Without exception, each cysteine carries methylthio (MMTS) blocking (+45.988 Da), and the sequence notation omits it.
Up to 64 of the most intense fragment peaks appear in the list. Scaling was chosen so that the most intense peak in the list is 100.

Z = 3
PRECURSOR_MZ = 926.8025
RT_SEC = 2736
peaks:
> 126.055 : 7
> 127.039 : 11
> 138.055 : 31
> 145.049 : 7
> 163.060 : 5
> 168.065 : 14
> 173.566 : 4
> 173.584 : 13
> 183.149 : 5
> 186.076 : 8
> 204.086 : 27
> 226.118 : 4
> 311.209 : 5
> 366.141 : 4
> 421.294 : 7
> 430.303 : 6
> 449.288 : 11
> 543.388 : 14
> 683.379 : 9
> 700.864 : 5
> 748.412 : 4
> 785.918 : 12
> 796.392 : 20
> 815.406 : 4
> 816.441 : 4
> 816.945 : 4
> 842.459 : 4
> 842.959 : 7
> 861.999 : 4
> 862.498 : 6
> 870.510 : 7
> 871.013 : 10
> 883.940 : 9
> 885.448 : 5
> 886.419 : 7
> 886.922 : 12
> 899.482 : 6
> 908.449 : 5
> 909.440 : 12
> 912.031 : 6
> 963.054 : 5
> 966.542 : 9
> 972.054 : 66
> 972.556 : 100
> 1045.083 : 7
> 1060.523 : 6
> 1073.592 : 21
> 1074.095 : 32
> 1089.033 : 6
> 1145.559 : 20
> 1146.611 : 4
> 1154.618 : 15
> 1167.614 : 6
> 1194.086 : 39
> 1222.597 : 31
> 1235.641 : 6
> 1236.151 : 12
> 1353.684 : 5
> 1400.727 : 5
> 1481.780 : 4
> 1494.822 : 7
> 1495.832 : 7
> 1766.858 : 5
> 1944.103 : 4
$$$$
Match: VVLHPN[Glycan:HexNAc2Hex3Fuc1]HSVVDIGLIK - 90%
Elemental formula: C120H200N24O50; Calculated monoisotopic mass: 2777.3845 Da; Explained intensity: 53%; Bond coverage: 3 of 15; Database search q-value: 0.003; Species: Mus musculus; Measured neutral mass: 2777.386 Da; Stretches of unproven order: V1-H4, P5-D11, G13-K16
Fragment matches:
972.556	Y1(2+) iso1
972.054	Y1(2+)
1074.095	Y2(2+) iso1
138.055	oxonium HexNAc fragment
204.086	oxonium HexNAc
1073.592	Y2(2+)
1154.618	Y3(2+)
168.065	oxonium HexNAc-2H2O
543.388	y5
1236.151	Y4(2+) iso1
449.288	b4
871.013	Y0(2+) iso1
186.076	oxonium HexNAc-H2O
1045.083	Y1+Fuc(2+)
870.510	Y0(2+)
421.294	a4
1235.641	Y4(2+)
430.303	y4
366.141	oxonium HexHexNAc
1146.611	Y2+Fuc(2+)

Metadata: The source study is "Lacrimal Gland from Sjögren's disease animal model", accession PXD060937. Organism(s): Mus musculus. Sample conditions: material: lacrimal gland; strain: NOR/LtJ (NOD-derived); health: Sjögren's disease model (dry eye); time: 38 weeks of age; extract: urea lysate, S-Trap tryptic digest. The peptides result from digestion with trypsin. Instrument: Orbitrap Fusion ETD, HCD.